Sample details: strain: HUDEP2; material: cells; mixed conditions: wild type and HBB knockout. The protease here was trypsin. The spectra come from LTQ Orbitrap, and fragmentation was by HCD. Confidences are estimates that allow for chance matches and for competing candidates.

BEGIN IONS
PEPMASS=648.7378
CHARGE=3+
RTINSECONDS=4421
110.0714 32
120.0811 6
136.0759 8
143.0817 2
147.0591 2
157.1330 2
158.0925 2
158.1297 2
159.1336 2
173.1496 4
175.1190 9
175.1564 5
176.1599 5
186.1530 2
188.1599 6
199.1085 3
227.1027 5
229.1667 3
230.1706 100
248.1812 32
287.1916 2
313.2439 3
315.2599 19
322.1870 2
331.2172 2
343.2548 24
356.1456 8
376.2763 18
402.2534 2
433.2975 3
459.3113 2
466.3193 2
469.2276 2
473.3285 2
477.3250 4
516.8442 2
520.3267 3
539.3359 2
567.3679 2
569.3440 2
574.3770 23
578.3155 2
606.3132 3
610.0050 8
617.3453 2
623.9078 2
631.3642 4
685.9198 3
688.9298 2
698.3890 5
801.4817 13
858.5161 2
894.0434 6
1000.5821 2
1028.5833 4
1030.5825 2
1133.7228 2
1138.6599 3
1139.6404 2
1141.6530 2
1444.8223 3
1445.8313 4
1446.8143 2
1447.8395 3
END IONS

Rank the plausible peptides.
(tmt)-LPEEITTK(tmt)PTK(tmt)
Probability: 0.99

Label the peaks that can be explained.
[(230.1706, "cleaved tag"), (343.2548, "b1"), (574.3770, "y3"), (315.2599, "a1"), (376.2763, "y1"), (801.4817, "y10^2+"), (356.1456, "internal-PEE"), (698.3890, "b4"), (477.3250, "y2"), (685.9198, "b8^2+"), (469.2276, "internal-PEEI"), (569.3440, "b3"), (567.3679, "y6^2+"), (623.9078, "y7^2+"), (466.3193, "y4^2+"), (516.8442, "y5^2+"), (1133.7228, "y6"), (459.3113, "y2-H2O")]

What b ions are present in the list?
b1, b3, b4 and b8.